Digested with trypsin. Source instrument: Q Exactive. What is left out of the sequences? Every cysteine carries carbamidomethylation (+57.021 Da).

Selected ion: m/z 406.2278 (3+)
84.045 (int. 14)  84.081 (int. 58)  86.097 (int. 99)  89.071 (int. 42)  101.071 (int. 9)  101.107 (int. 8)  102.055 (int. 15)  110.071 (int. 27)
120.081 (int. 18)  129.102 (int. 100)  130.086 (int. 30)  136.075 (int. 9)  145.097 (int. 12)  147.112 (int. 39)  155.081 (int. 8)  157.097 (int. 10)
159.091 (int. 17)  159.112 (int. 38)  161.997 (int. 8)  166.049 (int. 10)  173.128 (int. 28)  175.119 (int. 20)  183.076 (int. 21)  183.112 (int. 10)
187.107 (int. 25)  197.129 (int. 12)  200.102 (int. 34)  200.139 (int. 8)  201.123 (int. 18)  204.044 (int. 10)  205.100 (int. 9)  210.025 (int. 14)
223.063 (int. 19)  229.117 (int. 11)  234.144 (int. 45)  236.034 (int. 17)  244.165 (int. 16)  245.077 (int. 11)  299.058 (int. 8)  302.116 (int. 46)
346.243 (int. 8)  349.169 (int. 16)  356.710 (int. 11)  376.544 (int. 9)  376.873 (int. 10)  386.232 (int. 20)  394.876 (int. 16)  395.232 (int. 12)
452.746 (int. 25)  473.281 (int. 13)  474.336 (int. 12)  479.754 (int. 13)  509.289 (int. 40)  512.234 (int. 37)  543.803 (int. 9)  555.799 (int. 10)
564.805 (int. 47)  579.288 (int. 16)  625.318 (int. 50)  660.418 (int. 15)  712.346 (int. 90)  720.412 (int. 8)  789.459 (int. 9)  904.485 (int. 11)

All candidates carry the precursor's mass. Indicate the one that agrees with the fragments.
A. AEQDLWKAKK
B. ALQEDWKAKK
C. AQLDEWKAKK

Selected: C, AQLDEWKAKK. The matched b and y ions number 4 for A, 6 for B and 10 for C.

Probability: 0.99
Ion assignments: 129.102 -> y1-H2O | 86.097 -> immonium L/I | 84.081 -> immonium K-NH3 | 564.805 -> y9-NH3++ | 509.289 -> y8++ | 147.112 -> y1 | 200.102 -> b2 | 130.086 -> y1-NH3 | 452.746 -> y7++ | 183.076 -> b2-NH3 | 386.232 -> y6-H2O++ | 159.091 -> immonium W | 660.418 -> y5 | 102.055 -> immonium E | 84.045 -> immonium E-H2O | 474.336 -> y4 | 395.232 -> y6++ | 904.485 -> y7 | 789.459 -> y6 | 101.071 -> immonium Q | 346.243 -> y3 | 101.107 -> immonium K
Probably mixed in: VSIYDSK/2 at m/z 406.21, with 187.107 -> b2 | 234.144 -> y2 | 349.169 -> y3 | 512.234 -> y4 | 625.318 -> y5 | 712.346 -> y6